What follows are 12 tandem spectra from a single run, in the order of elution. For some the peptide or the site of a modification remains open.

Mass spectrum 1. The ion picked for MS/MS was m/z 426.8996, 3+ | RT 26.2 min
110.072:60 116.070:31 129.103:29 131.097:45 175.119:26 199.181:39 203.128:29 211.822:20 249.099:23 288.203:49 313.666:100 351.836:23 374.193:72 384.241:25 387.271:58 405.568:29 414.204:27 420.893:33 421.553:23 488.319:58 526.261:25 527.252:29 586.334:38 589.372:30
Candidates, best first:
  KREEM[+15.9949]TTVLR (0.99)
Chemical formula: C52H95N17O18S | Mass error: +0.6 ppm | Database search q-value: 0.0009
Peak assignments:
  175.119 y1
  288.203 y2
  387.271 y3
  405.568 precursor-64^3+
  420.893 precursor-18^3+
  488.319 y4
  526.261 b4-17
  589.372 y5

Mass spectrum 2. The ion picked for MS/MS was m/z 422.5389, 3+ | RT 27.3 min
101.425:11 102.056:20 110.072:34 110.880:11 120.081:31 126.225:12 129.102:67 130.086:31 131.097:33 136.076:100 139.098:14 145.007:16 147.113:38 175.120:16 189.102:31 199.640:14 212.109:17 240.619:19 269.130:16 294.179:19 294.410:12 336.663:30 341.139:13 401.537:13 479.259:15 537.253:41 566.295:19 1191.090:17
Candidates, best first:
  RHEGGYSGQFK (0.99)
Chemical formula: C55H80N18O17 | Mass error: -0.0 ppm | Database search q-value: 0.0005 | Protein's organism: Physcomitrium patens
Peak assignments:
  102.056 imm. E
  110.072 imm. H
  120.081 imm. F
  129.102 y1-18
  130.086 y1-17
  136.076 imm. Y
  147.113 y1
  212.109 b3^2+
  240.619 b4^2+
  269.130 b5^2+
  294.179 y2
  479.259 y4
  537.253 b5
  566.295 y5

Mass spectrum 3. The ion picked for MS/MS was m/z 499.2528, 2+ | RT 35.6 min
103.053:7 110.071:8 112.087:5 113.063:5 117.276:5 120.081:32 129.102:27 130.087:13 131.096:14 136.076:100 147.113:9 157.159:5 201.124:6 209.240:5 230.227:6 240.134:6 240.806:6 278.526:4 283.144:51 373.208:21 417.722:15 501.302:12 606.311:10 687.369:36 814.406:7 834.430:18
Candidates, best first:
  YFGEKPEK (0.99)
Chemical formula: C47H68N10O14 | Mass error: -0.6 ppm | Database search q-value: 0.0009 | Protein's organism: Physcomitrium patens
Peak assignments:
  120.081 imm. F
  129.102 y1-18
  130.087 y1-17
  136.076 imm. Y
  147.113 y1
  283.144 a2
  373.208 y3
  417.722 y7^2+
  501.302 y4
  687.369 y6
  834.430 y7

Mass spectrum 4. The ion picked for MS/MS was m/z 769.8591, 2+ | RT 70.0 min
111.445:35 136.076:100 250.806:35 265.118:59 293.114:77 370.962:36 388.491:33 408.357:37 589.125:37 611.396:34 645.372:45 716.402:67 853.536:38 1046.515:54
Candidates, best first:
  YEEASNEATLAQGR (0.90)
Chemical formula: C63H99N19O26 | Mass error: +1.8 ppm | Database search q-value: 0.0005 | Protein's organism: Physcomitrium patens
Peak assignments:
  136.076 imm. Y
  265.118 a2
  293.114 b2
  645.372 y6
  716.402 y7
  1046.515 y10

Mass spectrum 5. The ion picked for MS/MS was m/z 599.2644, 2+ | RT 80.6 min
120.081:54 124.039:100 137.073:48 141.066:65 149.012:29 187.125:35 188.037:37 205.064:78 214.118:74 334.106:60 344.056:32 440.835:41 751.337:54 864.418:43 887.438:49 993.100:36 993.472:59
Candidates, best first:
  GM[+15.9949]ELFNDEAR (0.90)
Chemical formula: C49H76N14O19S | Mass error: +0.9 ppm | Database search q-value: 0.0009 | Protein's organism: Physcomitrium patens
Peak assignments:
  120.081 imm. F
  141.066 b2-64
  205.064 b2
  334.106 b3
  751.337 y6
  864.418 y7

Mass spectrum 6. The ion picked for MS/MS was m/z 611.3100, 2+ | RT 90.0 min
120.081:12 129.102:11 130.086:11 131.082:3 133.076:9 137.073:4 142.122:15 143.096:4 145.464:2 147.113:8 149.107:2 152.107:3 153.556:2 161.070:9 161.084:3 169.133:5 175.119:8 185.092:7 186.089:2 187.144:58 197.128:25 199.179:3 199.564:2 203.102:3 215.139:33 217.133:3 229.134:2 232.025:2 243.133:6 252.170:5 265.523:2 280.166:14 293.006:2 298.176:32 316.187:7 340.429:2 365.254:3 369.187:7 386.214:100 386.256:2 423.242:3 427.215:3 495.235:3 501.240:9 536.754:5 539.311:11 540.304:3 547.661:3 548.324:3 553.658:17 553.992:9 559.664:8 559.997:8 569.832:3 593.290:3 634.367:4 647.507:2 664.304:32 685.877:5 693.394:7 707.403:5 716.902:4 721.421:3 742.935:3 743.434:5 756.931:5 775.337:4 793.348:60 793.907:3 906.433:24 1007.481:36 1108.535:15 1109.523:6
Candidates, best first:
  ITTIEYDPNR (0.99)
Chemical formula: C53H84N14O19 | Mass error: +1.4 ppm | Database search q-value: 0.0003 | Protein's organism: Physcomitrium patens
Peak assignments:
  175.119 y1
  185.092 internal TT-18
  187.144 a2
  197.128 b2-18
  203.102 internal TT
  215.139 b2
  243.133 internal IE
  298.176 b3-18
  316.187 b3
  369.187 y3-17
  386.214 y3
  495.235 y8-18^2+
  501.240 y4
  540.304 b5-18
  664.304 y5
  775.337 y6-18
  793.348 y6
  906.433 y7
  1007.481 y8
  1108.535 y9

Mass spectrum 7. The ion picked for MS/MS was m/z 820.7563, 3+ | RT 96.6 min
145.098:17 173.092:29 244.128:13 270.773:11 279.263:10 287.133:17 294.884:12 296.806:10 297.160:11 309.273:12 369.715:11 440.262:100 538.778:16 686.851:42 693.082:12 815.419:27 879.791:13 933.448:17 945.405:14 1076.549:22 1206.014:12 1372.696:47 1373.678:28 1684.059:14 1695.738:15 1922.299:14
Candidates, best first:
  TAATQTTGVASVPQAPVHTSDPAPR (0.90)
Chemical formula: C104H170N32O37 | Mass error: +2.7 ppm | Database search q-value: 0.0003 | Protein's organism: Physcomitrium patens
Peak assignments:
  145.098 a2
  173.092 b2
  244.128 b3
  440.262 y4
  538.778 y10^2+
  686.851 y13^2+
  815.419 y16^2+
  1076.549 y10
  1372.696 y13

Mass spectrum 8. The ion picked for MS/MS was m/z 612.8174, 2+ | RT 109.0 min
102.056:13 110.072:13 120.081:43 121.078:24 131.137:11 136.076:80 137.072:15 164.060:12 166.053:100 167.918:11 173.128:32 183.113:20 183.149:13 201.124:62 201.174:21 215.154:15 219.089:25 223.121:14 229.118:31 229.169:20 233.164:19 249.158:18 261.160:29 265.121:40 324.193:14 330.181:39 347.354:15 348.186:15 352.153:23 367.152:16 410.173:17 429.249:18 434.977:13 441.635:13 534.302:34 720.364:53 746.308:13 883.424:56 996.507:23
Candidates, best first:
  EVLYGEPVYR (0.90)
Chemical formula: C57H85N13O17 | Mass error: +1.3 ppm | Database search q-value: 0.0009 | Protein's organism: Physcomitrium patens
Peak assignments:
  102.056 a1
  136.076 imm. Y
  201.124 a2
  229.118 b2
  324.193 b3-18
  534.302 y4
  720.364 y6
  883.424 y7
  996.507 y8

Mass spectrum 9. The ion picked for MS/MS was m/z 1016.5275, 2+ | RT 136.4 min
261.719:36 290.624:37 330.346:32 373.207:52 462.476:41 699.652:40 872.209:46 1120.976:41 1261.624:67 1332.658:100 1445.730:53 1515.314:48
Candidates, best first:
  VESSLALASSNVGEITTPEK (0.60)
  another sequence or form (0.40)
Peak assignments:
  373.207 y3
  1261.624 y12
  1332.658 y13
  1445.730 y14

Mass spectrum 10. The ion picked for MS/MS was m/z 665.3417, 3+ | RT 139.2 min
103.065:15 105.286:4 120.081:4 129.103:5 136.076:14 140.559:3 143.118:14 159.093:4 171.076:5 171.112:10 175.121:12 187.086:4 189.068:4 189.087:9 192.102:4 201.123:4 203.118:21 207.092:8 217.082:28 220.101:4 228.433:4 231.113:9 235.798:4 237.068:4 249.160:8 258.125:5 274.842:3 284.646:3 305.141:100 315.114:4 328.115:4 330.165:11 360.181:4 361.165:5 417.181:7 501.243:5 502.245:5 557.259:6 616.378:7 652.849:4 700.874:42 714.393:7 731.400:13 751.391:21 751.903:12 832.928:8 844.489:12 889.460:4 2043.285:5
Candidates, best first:
  TDLYTPDDTKLDTGLGLR (0.90)
Chemical formula: C86H140N22O32 | Mass error: +1.4 ppm | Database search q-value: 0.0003 | Protein's organism: Physcomitrium patens
Peak assignments:
  136.076 imm. Y
  175.121 y1
  189.087 a2
  217.082 b2
  328.115 internal PDD
  330.165 b3
  557.259 internal PDDTK
  616.378 y6
  700.874 y13^2+
  731.400 y7
  751.391 y14^2+
  832.928 y15^2+
  844.489 y8
  889.460 y16^2+

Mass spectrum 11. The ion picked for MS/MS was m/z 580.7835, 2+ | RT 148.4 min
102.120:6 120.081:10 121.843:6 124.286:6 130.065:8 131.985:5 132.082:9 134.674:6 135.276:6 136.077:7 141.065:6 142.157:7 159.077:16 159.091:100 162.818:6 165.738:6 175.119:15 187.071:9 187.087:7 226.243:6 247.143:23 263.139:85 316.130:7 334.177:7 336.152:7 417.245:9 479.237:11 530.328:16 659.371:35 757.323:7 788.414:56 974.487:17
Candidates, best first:
  DAWEEIIER (0.99)
Chemical formula: C51H77N13O18 | Mass error: +1.3 ppm | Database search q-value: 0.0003
Peak assignments:
  159.077 a2
  159.091 imm. W
  175.119 y1
  187.071 b2
  316.130 internal WE
  417.245 y3
  479.237 y7-17^2+
  530.328 y4
  659.371 y5
  788.414 y6
  974.487 y7

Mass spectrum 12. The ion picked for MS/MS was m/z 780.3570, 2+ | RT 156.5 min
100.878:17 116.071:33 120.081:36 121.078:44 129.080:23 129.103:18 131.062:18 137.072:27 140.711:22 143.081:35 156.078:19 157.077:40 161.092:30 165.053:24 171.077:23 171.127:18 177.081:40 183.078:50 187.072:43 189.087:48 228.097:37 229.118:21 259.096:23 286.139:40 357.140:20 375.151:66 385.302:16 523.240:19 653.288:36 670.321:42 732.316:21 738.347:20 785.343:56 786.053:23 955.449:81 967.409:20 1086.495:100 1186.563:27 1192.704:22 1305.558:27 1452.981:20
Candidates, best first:
  STGEVMGIDFNFDK (0.90)
Chemical formula: C68H102N16O24S | Mass error: +1.3 ppm | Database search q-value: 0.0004 | Protein's organism: Physcomitrium patens
Peak assignments:
  120.081 imm. F
  129.103 y1-18
  161.092 a2
  171.077 b2-18
  187.072 internal GE
  189.087 b2
  228.097 b3-18
  229.118 internal EV
  286.139 internal GEV
  357.140 b4-18
  375.151 b4
  653.288 y5-17
  670.321 y5
  785.343 y6
  955.449 y8
  1086.495 y9

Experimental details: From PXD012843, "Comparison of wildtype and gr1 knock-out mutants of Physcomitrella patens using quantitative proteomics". Source species: Physcomitrium patens. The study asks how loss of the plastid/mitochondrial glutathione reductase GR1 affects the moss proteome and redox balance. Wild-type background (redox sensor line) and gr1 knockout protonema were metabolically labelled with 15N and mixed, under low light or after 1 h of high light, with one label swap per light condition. 15N metabolic labelling of protonema, mill homogenisation, SDS extraction, FASP tryptic digestion; nanoLC C18 50 cm gradient on Q Exactive Plus, positive mode, top-12 HCD data-dependent acquisition. Sample conditions: material: protonema; treatment: high light; time: 1 h; mixed genotypes: wild type background (plastid roGFP2 sensor line) and gr1 knockout. The proteins underwent trypsin digestion. The spectra were recorded with HCD fragmentation.